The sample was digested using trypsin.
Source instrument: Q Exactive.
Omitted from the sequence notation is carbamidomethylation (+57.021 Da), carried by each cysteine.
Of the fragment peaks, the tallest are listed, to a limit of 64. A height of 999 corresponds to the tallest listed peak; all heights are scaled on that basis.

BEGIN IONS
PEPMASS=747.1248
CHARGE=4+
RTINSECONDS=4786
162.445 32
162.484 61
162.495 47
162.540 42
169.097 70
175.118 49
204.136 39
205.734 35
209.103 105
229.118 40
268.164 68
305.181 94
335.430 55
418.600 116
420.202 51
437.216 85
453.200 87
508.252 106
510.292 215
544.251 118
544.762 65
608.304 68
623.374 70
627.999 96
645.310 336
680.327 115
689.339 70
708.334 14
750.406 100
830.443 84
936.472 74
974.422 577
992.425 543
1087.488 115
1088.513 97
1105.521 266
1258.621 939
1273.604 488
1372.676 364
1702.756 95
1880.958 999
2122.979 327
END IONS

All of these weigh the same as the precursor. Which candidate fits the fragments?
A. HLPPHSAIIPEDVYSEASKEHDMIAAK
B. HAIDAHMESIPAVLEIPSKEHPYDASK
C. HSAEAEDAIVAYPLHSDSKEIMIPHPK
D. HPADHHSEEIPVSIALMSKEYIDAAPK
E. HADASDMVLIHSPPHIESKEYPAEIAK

The peptide is HAIDAHMESIPAVLEIPSKEHPYDASK (B). How many b and y ions match? 0 for A, 14 for B, 0 for C, 0 for D and 2 for E.

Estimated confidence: firm
Annotation: 305.181 y3; 420.202 y4; 680.327 y6; 1258.621 y11; 1880.958 y17; 209.103 b2; 437.216 b4; 508.252 b5; 645.310 b6; 453.200 b8(2+); 992.425 b9; 1105.521 b10; 1273.604 b12; 1372.676 b13; 974.422 b9-H2O; 1087.488 b10-H2O; 544.251 b10-H2O(2+); 169.097 int. PA; 229.118 int. ID; 268.164 int. PAV; 510.292 int. PAVLE; 623.374 int. PAVLEI